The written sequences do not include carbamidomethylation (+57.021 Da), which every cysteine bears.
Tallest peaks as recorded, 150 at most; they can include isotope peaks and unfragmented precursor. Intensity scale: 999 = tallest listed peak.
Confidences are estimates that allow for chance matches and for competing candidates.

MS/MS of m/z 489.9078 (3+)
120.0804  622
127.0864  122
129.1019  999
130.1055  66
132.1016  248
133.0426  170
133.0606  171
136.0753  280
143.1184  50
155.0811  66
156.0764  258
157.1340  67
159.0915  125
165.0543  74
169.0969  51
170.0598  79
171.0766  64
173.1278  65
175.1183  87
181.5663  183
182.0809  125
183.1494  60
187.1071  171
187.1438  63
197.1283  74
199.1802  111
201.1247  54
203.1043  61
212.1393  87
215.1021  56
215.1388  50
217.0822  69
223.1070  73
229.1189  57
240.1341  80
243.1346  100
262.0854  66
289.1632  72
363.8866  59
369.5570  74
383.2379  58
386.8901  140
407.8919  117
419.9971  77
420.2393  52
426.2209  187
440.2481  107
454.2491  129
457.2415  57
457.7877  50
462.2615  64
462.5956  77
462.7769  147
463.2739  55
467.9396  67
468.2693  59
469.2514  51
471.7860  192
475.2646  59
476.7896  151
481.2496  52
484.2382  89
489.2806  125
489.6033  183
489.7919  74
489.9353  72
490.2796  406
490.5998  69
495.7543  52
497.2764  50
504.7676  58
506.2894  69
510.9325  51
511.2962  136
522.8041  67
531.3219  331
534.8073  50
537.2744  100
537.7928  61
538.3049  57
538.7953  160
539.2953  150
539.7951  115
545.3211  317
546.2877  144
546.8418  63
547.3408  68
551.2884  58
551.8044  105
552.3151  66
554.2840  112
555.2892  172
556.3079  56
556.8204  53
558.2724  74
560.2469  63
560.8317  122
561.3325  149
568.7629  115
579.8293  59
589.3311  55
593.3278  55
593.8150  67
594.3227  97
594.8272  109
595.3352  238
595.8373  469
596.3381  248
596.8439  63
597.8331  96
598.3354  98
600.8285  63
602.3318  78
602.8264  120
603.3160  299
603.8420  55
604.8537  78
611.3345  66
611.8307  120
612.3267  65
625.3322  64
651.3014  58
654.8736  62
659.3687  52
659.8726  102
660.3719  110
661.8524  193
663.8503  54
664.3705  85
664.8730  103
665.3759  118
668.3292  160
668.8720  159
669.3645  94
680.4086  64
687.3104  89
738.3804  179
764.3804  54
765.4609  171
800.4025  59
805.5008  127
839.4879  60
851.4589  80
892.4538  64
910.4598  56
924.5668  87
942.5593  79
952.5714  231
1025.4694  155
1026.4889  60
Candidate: KWQDELNQHNR 90%
Theoretical neutral mass: 1466.7015 Da; Matched intensity: 9%; Bond coverage: 8 of 10; Protein: Cytosolic endo-beta-N-acetylglucosaminidase (ENGASE, Q8NFI3); Position in protein: 281-291; Taxon: Homo sapiens; Observed mass: 1466.702 Da
Peak identities:
* 159.0915 = immonium W
* 175.1183 = y1
* 289.1632 = y2
* 426.2209 = y3
* 484.2382 = parent-NH3^3+
* 554.2840 = y4
* 558.2724 = b4
* 568.7629 = y9-NH3^2+
* 651.3014 = y5-NH3
* 668.3292 = y5
* 687.3104 = b5
* 764.3804 = y6-NH3
* 800.4025 = b6
* 892.4538 = y7-H2O
* 910.4598 = y7
* 1025.4694 = y8

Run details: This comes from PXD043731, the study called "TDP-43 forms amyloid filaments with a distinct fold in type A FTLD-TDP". The sample originates from Homo sapiens. The proteins had been digested by chymotrypsin. MS/MS on Orbitrap Eclipse, fragmentation by HCD.